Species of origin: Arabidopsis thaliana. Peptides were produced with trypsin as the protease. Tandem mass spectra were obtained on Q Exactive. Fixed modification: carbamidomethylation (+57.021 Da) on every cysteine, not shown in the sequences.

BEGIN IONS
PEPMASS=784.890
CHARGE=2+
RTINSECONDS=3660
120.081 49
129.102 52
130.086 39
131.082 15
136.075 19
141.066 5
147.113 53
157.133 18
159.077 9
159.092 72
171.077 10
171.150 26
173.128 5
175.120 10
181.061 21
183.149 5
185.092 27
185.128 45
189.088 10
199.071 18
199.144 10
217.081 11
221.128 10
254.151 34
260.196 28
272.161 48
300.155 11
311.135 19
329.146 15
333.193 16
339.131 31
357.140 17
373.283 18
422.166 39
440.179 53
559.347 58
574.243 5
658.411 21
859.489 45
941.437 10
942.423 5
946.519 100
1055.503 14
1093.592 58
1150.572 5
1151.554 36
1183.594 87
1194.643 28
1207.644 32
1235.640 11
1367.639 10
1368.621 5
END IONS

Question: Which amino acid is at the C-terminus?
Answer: K (lysine).

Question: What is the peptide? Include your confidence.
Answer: ESGTTFSSNVGEILK (confidence 99%)

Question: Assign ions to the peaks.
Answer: 120.081 imm F, 129.102 y1-H2O, 130.086 y1-NH3, 147.113 y1, 189.088 a2, 199.071 b2-H2O, 217.081 b2, 260.196 y2, 300.155 int. GEI, 357.140 b4-H2O, 373.283 y3, 559.347 y5, 658.411 y6, 859.489 y8, 946.519 y9, 1093.592 y10, 1194.643 y11

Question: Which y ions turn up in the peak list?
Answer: y1, y2, y3, y5, y6, y8, y9, y10 and y11.